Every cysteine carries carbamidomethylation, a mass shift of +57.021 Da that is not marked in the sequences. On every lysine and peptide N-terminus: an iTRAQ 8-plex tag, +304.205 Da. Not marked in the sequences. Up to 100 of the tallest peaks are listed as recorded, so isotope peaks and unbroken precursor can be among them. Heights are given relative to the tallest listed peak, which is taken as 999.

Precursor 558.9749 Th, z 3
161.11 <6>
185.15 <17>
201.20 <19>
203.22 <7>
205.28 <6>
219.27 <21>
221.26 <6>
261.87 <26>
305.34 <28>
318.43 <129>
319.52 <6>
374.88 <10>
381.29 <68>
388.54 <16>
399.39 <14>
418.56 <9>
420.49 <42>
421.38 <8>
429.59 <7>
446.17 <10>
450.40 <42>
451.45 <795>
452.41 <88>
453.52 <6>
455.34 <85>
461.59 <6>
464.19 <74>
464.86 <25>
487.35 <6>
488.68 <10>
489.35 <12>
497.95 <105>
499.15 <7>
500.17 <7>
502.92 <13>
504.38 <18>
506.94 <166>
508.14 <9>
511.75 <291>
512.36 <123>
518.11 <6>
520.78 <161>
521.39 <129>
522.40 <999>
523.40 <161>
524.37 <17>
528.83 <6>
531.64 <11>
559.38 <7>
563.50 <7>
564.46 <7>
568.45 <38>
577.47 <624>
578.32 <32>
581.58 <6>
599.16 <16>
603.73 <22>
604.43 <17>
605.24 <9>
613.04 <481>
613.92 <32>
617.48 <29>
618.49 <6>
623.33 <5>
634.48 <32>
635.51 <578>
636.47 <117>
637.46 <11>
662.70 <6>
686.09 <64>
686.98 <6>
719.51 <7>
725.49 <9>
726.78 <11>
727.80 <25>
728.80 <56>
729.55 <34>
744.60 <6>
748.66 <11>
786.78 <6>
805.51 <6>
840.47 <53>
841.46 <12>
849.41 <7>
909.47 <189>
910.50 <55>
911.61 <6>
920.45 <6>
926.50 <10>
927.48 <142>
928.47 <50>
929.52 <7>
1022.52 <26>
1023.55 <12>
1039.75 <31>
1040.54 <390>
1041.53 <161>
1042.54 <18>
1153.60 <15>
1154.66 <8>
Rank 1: DSW[Dioxidation]DSILAK (probable)
Modified residues: dioxidation on W3; Elemental formula: C60[13C]14H119N17[15N]2O24; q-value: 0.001; Neutral mass: 1673.903 Da; Order taken from the database: D1-D4
Annotated peaks: 451.45 = y1+ | 522.40 = y2+ | 261.87 = y2++ | 635.51 = y3+ | 318.43 = y3++ | 840.47 = b4+ | 927.48 = b5+ | 464.19 = b5++ | 1040.54 = b6+ | 520.78 = b6++ | 577.47 = b7++ | 613.04 = b8++ | 617.48 = y3-H2O+ | 909.47 = b5-H2O+ | 455.34 = b5-H2O++ | 1022.52 = b6-H2O+ | 511.75 = b6-H2O++ | 568.45 = b7-H2O++ | 452.41 = y1+ iso1 | 523.40 = y2+ iso1 | 618.49 = y3-H2O+ iso1 | 636.47 = y3+ iso1 | 841.46 = b4+ iso1 | 910.50 = b5-H2O+ iso1 | 928.47 = b5+ iso1 | 1023.55 = b6-H2O+ iso1 | 1041.53 = b6+ iso1

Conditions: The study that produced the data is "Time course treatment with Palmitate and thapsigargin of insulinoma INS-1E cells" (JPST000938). Sample source (organism): Rattus rattus. Recorded for this sample: material: INS-1E insulinoma cells; strain: INS-1E. The digestion used trypsin. Run on LTQ Orbitrap Velos, fragmented with CID. Fragments were measured at unit resolution, so match them within 0.5 m/z.